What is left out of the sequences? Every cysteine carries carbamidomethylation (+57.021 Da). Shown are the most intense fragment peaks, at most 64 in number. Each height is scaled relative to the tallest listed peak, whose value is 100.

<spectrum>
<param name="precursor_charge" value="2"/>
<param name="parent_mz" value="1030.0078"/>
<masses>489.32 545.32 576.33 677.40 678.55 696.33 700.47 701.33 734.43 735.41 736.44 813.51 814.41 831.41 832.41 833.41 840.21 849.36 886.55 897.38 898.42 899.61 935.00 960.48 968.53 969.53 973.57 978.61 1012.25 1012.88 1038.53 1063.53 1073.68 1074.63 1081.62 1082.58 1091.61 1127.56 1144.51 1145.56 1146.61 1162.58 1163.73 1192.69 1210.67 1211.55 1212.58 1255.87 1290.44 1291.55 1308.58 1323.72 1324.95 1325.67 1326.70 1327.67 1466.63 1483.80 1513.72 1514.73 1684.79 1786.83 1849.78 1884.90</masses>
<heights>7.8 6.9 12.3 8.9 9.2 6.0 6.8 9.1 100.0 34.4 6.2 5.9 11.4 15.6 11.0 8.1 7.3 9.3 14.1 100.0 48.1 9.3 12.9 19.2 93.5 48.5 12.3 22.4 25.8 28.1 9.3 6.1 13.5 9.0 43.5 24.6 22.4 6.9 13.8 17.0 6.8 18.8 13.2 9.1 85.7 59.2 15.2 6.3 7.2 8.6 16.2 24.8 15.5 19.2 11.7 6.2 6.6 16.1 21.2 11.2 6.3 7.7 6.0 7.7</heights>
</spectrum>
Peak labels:
489.32	y(5)
576.33	y(6)
677.40	y(7)
734.43	y(8)
897.38	y(9)
968.53	y(10)
1081.62	y(11)
1210.67	y(12)
1323.72	y(13)
1513.72	y(14)
814.41	y(15)++
1684.79	y(16)
886.55	y(17)++
849.36	b(8)
978.61	b(9)
1091.61	b(10)
1162.58	b(11)
1325.67	b(12)
1483.80	b(14)
1884.90	b(19)
1192.69	y(12)-H2O
831.41	b(8)-H2O
960.48	b(9)-H2O
1144.51	b(11)-H2O
1145.56	b(11)-NH3
1308.58	b(12)-NH3
1466.63	b(14)-NH3
735.41	y(8) iso1
898.42	y(9) iso1
969.53	y(10) iso1
1082.58	y(11) iso1
1146.61	b(11)-NH3 iso1
1163.73	b(11) iso1
1211.55	y(12) iso1
1326.70	b(12) iso1
1514.73	y(14) iso1
First choice: TSVSGNW(+3.99)IEIAYGTSSGAVR - fairly high
Modifications: oxidation to kynurenine on W7 | Elemental formula: C88H139N25O32 | Theoretical neutral mass: 2058.0018 Da | Precursor error: -0.4 ppm | Explained intensity: 78% | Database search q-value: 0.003 | From protein: BTB/POZ domain-containing protein KCTD3 (KCTD3, Q9Y597)

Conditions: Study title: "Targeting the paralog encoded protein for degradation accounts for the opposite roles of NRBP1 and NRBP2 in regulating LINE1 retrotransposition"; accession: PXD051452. The sample is from Homo sapiens. Conditions of this sample: strain: MCF-7; material: cells; extract: immunoprecipitate, in-gel trypsin digest. Proteins were proteolysed with trypsin. Fragments were measured at unit resolution, so match them within 0.5 m/z.